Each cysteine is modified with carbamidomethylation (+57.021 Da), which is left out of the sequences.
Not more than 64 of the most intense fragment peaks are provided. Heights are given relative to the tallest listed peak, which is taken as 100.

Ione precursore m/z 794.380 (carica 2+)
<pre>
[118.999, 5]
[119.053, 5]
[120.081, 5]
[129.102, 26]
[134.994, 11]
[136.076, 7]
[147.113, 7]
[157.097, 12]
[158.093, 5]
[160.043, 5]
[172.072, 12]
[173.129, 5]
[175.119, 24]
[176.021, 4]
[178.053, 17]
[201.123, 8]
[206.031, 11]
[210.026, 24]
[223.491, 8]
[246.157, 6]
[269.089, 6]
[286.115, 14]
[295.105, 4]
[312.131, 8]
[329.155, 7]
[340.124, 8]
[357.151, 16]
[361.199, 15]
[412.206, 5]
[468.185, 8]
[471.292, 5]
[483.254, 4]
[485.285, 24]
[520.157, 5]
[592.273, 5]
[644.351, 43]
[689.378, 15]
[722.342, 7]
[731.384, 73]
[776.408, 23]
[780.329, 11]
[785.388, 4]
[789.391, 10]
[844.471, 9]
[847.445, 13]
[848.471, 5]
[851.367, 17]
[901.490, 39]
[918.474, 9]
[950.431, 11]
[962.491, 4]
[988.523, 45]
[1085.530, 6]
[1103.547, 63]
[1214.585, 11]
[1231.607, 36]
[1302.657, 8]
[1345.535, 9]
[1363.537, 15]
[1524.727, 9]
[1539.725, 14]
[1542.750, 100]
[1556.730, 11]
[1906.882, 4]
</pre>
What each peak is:
175.119 → y(1)+
361.199 → y(2)+
644.351 → y(5)+
731.384 → y(6)+
844.471 → y(7)+
901.490 → y(8)+
988.523 → y(9)+
1103.547 → y(10)+
1231.607 → y(11)+
172.072 → b(2)+
286.115 → b(3)+
357.151 → b(4)+
158.093 → y(1)-NH3+
1085.530 → y(10)-H2O+
1214.585 → y(11)-NH3+
269.089 → b(3)-NH3+
340.124 → b(4)-NH3+
468.185 → b(5)-NH3+
329.155 → a(4)+
173.129 → internal IS-CO
201.123 → internal IS
Matches:
1. GNNAQDSGISPSVWR (almost certain, 99%)
Explained intensity: 47%; Bond coverage: 11 of 14; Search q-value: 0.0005; Organism: Saccharomyces cerevisiae

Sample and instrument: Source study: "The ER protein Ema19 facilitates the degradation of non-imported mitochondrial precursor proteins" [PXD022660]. Species listed for the study: Chlamydomonas reinhardtii and Saccharomyces cerevisiae. The study asks how the ER membrane protein Ema19 affects the fate of mitochondrial precursor proteins that fail to be imported in yeast. Sample details: material: cell lysate; medium: full medium with 2% glucose; extract: GFP-Trap co-immunoprecipitation, on-bead tryptic digest. Peptides were produced with trypsin as the protease. The mass spectrometer used for acquisition was Q Exactive HF. Charge deconvolution was applied to those fragments whose charge was readable.